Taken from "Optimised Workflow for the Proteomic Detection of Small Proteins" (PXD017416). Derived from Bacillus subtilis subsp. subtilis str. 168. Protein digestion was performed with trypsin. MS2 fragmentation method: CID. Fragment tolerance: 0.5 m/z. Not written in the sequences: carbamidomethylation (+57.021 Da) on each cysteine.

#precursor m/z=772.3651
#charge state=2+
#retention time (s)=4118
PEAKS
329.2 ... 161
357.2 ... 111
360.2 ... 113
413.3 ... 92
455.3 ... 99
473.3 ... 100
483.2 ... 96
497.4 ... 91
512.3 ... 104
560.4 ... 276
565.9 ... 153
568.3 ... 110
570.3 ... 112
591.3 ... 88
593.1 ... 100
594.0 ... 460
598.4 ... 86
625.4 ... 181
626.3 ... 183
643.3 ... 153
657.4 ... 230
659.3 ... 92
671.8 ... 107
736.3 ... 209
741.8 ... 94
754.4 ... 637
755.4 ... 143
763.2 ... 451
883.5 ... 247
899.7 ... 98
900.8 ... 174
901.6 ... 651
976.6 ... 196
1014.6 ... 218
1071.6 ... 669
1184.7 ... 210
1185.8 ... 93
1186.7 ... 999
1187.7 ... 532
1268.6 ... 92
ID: TEELGIEPDFHEK
Probability: 0.99
Formula: C68H102N16O25
Explained intensity: 52%
Cleavages seen: 7 of 12
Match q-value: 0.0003
Protein match: Lon protease 1 (lon1, P37945)
Protein's organism: Bacillus subtilis
Residues the ladder does not order: T1-E3, E7-D9, E12-K13
Peak labels:
| m/z | ion |
|---|---|
| 1071.6 | y9 |
| 901.6 | y7 |
| 754.4 | b7-H2O |
| 763.2 | prec-H2O²⁺ |
| 560.4 | y4 |
| 883.5 | y7-H2O |
| 657.4 | y5-H2O or y11²⁺ |
| 1014.6 | y8 |
| 1184.7 | y10 |
| 625.4 | b6-H2O |
| 643.3 | b6 |
| 360.2 | b3 |
| 512.3 | b5-H2O |
| 593.1 | y10²⁺ |
| 473.3 | b4 |
| 455.3 | b4-H2O |
| 1185.8 | y10+i |
| 413.3 | y3 |
| 1268.6 | b11 |